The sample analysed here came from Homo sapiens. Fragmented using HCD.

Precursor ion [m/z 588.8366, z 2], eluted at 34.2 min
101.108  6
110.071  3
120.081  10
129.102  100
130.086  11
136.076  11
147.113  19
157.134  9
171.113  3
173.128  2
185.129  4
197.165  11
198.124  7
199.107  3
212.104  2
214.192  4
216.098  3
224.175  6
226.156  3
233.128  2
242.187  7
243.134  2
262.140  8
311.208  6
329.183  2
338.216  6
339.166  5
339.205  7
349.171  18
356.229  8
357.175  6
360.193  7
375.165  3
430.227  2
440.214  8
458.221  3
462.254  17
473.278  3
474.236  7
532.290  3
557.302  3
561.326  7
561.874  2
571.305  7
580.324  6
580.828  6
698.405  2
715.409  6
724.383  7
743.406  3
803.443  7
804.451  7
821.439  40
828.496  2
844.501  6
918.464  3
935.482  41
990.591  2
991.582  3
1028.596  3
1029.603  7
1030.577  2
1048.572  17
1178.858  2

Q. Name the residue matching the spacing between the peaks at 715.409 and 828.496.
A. Here the gap is 113.087, a match for leucine or isoleucine (L/I) with its residue mass of 113.084.

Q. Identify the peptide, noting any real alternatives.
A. KINPYVLSDK
Conf.: 99%

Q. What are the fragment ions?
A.
  147.113 y1
  262.140 y2
  349.171 y3
  462.254 y4
  561.326 y5
  724.383 y6
  821.439 y7
  935.482 y8
  1048.572 y9
  242.187 b2
  356.229 b3
  715.409 b6
  828.496 b7
  129.102 y1-H2O
  130.086 y1-NH3
  803.443 y7-H2O
  918.464 y8-NH3
  224.175 b2-H2O
  338.216 b3-H2O
  339.205 b3-NH3
  101.108 a1
  214.192 a2
  580.324 precursor-NH3++
  212.104 internal-NP
  360.193 internal-PYV
  375.165 internal-NPY
  473.278 internal-PYVL
  474.236 internal-NPYV
  136.076 Imm-Y
  580.828 precursor-NH3++ 13C
  804.451 y7-H2O 13C

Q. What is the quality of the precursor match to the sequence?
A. With a calculated m/z of 588.8348, the error comes to +3.1 ppm.

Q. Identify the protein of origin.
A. Leucyl-cystinyl aminopeptidase (LNPEP, Q9UIQ6), residues 717 to 726.

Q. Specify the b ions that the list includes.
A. b2, b3, b6 and b7.